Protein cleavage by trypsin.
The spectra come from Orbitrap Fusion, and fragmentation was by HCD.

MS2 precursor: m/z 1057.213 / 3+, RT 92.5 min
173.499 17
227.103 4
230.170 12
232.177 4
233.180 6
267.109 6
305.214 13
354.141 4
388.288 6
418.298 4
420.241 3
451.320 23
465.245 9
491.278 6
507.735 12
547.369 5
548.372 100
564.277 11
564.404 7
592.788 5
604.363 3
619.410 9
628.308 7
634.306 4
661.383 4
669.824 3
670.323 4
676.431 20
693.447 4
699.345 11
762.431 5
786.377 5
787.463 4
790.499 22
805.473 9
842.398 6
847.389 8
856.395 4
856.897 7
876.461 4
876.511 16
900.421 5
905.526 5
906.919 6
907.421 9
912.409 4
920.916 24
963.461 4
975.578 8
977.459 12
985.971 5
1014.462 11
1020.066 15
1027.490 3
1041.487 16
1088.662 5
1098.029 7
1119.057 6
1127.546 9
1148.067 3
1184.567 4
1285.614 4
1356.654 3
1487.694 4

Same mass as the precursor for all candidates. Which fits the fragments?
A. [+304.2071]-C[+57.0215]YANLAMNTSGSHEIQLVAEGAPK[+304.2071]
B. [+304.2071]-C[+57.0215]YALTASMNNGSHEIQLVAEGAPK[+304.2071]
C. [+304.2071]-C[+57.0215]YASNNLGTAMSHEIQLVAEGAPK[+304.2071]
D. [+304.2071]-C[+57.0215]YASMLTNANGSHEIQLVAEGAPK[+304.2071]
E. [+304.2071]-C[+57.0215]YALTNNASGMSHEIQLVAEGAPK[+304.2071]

Which one? C, [+304.2071]-C[+57.0215]YASNNLGTAMSHEIQLVAEGAPK[+304.2071].

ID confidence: firm, 99%
Peak annotations:
m/z 267.109: HE internal
m/z 305.214: tag ion
m/z 354.141: SHE internal
m/z 451.320: y1
m/z 465.245: b1
m/z 548.372: y2
m/z 619.410: y3
m/z 628.308: b2
m/z 676.431: y4
m/z 699.345: b3
m/z 786.377: b4
m/z 787.463: y5-H2O
m/z 805.473: y5
m/z 847.389: b13-H2O++
m/z 856.395: b13++
m/z 856.897: b13++ 13C
m/z 876.511: y6
m/z 900.421: b5
m/z 912.409: b14-NH3++
m/z 920.916: b14++
m/z 975.578: y7
m/z 977.459: b15++
m/z 1014.462: b6
m/z 1041.487: b16++
m/z 1088.662: y8
m/z 1098.029: b17++
m/z 1127.546: b7
m/z 1184.567: b8
m/z 1285.614: b9
m/z 1356.654: b10
m/z 1487.694: b11